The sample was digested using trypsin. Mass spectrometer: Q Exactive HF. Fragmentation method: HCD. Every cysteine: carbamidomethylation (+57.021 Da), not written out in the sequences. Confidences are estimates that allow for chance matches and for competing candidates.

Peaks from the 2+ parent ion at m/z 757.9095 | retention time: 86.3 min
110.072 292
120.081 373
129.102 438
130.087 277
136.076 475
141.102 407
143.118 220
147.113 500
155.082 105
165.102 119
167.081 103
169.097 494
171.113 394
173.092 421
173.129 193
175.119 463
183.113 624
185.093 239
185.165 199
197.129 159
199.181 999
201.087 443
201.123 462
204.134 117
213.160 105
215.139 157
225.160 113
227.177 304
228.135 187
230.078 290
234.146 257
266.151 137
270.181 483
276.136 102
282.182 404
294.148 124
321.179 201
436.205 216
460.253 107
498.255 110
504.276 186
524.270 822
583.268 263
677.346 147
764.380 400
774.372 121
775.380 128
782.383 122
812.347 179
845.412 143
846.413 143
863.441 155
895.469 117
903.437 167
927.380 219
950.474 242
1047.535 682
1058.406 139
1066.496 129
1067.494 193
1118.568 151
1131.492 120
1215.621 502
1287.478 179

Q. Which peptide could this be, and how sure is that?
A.
1) VTVPAPSVSGGDTLSK - 99%

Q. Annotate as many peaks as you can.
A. y1 147.113, y2 234.146, y7 677.346, y8 764.380, y9 863.441, y10 950.474, y11 1047.535, y11(2+) 524.270, y12 1118.568, y13 1215.621, b2 201.123, y1-H2O 129.102, y1-NH3 130.087, y9-NH3 846.413, b2-H2O 183.113, b3-H2O 282.182, a2 173.129, internal-GGD 230.078, internal-PAP 266.151

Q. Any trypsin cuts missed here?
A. Zero missed sites.

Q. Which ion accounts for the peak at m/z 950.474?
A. Assignment for m/z 950.474: y10, i.e. the last 10 residues (SVSGGDTLSK), charge 1+.

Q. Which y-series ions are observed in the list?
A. y1, y2, y7, y8, y9, y10, y11, y12 and y13.